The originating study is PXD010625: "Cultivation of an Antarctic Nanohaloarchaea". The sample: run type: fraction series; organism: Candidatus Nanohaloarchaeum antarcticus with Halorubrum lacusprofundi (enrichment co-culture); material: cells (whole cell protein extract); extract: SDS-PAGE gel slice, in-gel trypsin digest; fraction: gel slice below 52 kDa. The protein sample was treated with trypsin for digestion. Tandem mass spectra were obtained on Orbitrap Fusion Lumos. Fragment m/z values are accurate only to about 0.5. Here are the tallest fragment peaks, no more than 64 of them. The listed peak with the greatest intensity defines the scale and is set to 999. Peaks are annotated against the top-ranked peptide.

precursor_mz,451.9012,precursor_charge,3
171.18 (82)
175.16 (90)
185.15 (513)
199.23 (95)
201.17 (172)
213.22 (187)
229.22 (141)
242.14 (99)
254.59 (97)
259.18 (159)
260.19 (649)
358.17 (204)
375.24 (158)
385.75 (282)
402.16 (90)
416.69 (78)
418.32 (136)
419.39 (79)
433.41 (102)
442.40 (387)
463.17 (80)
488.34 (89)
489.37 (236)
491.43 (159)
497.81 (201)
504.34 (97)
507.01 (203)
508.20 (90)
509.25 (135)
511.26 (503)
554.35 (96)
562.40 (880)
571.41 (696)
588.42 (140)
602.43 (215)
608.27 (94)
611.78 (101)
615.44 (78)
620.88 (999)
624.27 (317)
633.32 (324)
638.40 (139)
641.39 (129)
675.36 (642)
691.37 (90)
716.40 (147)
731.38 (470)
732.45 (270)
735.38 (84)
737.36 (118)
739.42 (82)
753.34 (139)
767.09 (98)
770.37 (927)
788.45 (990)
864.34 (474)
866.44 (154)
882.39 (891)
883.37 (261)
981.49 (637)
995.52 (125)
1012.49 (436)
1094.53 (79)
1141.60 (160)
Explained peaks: y10(2+) 620.88, y6 770.37, y9(2+) 571.41, y2 260.19, a2 185.15, y8 1012.49, y7(2+) 442.40, y5 633.32, y6(2+) 385.75, y3-17 358.17, y8(2+) 507.01, y8-18(2+) 497.81, b2 213.22, y9 1141.60, y3 375.24, y7-17 866.44, y6-17 753.34, y8-17 995.52, y7-18(2+) 433.41, y10-18(2+) 611.78, y2-18 242.14, y4 504.34, b9 1094.53, b7-18(2+) 416.69, y5-18 615.44
Suggested sequence: IVEEIHEEDLK
Probability: 0.99
PTMs: none; Chemical formula: C59H96N14O22; Calculated mass: 1352.6824 Da; Mass error: -0.4 ppm; Matched intensity: 43%; Backbone bonds with an ion: 9 of 10; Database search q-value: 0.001